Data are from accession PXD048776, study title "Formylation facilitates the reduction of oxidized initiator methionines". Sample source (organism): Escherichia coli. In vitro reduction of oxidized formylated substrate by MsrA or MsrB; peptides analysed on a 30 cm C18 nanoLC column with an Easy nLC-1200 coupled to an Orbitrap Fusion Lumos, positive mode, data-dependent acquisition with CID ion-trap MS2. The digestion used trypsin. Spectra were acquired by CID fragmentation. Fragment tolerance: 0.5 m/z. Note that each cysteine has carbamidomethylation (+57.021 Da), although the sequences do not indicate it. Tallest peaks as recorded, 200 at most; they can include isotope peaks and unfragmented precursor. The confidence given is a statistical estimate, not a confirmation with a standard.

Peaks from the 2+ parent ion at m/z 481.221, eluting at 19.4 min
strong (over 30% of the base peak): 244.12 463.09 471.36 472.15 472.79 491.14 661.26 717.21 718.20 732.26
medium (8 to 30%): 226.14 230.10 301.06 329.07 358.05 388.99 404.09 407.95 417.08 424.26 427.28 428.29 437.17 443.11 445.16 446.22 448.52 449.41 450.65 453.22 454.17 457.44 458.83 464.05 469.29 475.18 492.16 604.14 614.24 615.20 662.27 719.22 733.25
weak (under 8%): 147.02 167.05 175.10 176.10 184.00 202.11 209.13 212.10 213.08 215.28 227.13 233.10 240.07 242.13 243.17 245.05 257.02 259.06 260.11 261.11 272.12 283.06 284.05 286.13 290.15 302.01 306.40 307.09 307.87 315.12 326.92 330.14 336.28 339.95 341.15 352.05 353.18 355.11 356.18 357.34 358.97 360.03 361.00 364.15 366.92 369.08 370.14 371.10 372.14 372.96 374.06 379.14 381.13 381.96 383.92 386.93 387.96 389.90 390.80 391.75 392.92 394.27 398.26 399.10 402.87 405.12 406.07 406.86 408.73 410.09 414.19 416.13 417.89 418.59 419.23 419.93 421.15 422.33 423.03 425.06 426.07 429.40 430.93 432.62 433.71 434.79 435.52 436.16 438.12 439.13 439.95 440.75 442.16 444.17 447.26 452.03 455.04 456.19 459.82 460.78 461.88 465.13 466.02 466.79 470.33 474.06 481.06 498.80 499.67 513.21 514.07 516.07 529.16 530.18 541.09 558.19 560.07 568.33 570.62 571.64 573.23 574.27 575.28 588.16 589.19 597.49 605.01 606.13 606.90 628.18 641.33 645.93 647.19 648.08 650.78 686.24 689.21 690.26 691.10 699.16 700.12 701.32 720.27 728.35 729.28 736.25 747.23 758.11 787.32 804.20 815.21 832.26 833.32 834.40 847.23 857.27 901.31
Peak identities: 491.14 [y_4]; 661.26 [y_6]; 732.26 [y_7]; 301.06 [b_3]; 230.10 [b_2]; 604.14 [y_5]; 492.16 [y_4 isotope]; 454.17 [b_5-17]; 358.05 [b_4]; 662.27 [y_6 isotope]; 733.25 [y_7 isotope]; 453.22 [b_5-18]; 404.09 [y_3]; 424.26 [y_8^2+]; 605.01 [y_5 isotope]; 558.19 [b_6]; 284.05 [b_3-17]; 358.97 [b_4 isotope]; 405.12 [y_3 isotope]; 175.10 [y_1]; 213.08 [b_2-17]; 290.15 [y_2]; 283.06 [b_3-18]
Top candidate: NDAGISNDR
Assignment confidence: 0.99
Close rivals: none found
Mods: none
Chemical formula: C36H60N14O17
Theoretical neutral mass: 960.4261 Da
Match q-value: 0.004
From protein: Transaldolase B (talB, P0A871)
Protein's organism: Escherichia coli
Precursor neutral mass: 960.427 Da
Specificity: one end was not made by the enzyme